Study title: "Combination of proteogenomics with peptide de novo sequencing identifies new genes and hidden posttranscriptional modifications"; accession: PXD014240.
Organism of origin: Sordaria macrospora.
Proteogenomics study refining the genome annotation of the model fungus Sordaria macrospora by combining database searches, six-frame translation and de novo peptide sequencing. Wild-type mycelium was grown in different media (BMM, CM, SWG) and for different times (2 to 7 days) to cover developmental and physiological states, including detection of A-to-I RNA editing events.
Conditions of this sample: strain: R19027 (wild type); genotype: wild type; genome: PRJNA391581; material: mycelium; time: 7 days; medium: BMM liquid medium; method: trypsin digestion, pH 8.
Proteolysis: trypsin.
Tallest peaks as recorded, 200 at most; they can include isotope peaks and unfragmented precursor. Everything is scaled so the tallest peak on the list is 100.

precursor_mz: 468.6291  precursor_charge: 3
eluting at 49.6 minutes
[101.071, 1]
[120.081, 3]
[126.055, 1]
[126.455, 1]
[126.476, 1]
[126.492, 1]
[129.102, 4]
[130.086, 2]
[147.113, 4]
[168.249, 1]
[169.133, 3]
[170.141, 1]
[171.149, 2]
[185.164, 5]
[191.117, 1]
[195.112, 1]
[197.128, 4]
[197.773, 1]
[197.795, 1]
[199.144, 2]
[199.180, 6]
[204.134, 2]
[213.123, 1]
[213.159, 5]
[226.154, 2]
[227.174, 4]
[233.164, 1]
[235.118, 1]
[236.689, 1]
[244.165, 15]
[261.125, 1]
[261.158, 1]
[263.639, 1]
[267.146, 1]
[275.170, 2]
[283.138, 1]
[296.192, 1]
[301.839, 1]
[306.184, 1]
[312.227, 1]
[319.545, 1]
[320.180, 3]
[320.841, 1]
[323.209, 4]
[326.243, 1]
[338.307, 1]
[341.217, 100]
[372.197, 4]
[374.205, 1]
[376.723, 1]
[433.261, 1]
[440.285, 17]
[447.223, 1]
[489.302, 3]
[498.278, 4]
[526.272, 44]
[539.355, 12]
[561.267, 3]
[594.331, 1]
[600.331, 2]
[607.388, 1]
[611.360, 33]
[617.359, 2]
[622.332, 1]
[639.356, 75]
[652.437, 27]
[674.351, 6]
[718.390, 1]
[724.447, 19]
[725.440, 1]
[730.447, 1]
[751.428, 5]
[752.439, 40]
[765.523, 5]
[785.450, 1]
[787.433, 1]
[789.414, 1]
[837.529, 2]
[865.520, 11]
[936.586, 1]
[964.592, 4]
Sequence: RGTGPGLILVVPPK (99%)
Modified residues: none
Chemical formula: C65H114N18O16
Theoretical neutral mass: 1402.8660 Da
Matched intensity: 90%
Backbone bonds with an ion: 9 of 13
Protein match: Carboxymethylenebutenolidase (SMACR_07279, A0A8S8ZN25)
Protein positions: 27-40
Protein's organism: Sordaria macrospora
Precursor neutral mass: 1402.865 Da
Peak labels:
y(1)-H2O 129.102
y(1)-NH3 130.086
y(1) 147.113
int VP-CO 169.133
int VV-CO 171.149
int LV-CO 185.164
int PP 195.112
int VP 197.128
int VV 199.144
int LI-CO 199.180
int LV 213.159
y(2)-H2O 226.154
int LI 227.174
y(2) 244.165
b(6) 2+ 263.639
int LVV 312.227
b(7) 2+ 320.180
y(3)-H2O 323.209
int ILV 326.243
y(3) 341.217
b(4) 372.197
b(8) 2+ 376.723
b(9) 2+ 433.261
y(4) 440.285
a(6) 498.278
b(6) 526.272
y(5) 539.355
a(7) 611.360
b(7)-NH3 622.332
b(7) 639.356
y(6) 652.437
a(8) 724.447
b(8) 752.439
y(7) 765.523
a(9) 837.529
b(9) 865.520
b(10) 964.592